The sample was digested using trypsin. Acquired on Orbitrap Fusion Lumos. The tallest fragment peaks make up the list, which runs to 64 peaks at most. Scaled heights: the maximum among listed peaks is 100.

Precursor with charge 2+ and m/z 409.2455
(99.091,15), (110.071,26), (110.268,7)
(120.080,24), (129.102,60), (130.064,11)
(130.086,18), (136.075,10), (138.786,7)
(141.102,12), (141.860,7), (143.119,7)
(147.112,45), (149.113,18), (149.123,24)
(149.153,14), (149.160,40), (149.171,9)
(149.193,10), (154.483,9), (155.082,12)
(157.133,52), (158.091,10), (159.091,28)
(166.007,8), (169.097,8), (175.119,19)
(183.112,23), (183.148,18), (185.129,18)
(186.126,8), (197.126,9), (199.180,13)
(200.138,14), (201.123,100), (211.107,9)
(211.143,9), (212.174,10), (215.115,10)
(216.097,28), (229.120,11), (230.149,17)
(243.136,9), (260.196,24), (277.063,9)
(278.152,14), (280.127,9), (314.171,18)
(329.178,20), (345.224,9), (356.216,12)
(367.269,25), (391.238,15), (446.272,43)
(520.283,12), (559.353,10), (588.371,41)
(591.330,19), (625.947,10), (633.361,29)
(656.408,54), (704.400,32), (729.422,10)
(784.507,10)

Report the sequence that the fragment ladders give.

The precursor at m/z 409.2455 with charge 2+ has a neutral mass of 816.476 Da.

y series, read from the C-terminus, starting from water plus a proton (19.018):
y1 147.112: +128.094 = K
y2 278.152: +131.040 = M
y3 391.238: +113.086 = L/I
y4 520.283: +129.045 = E
y5 633.361: +113.078 = L/I
y6 704.400: +71.039 = A
Between the last y ion and the whole peptide (MH+): 113.08 = L/I

LALELMK is the matched peptide, and its calculated mass is 816.478 Da. The steps do not tell L from I, so the letters chosen there are not shown by the ladders.

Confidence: 99%
Fragment annotation:
m/z 147.112: y1
m/z 278.152: y2
m/z 391.238: y3
m/z 520.283: y4
m/z 633.361: y5
m/z 704.400: y6
m/z 185.129: b2
m/z 129.102: y1-H2O
m/z 130.086: y1-NH3
m/z 157.133: a2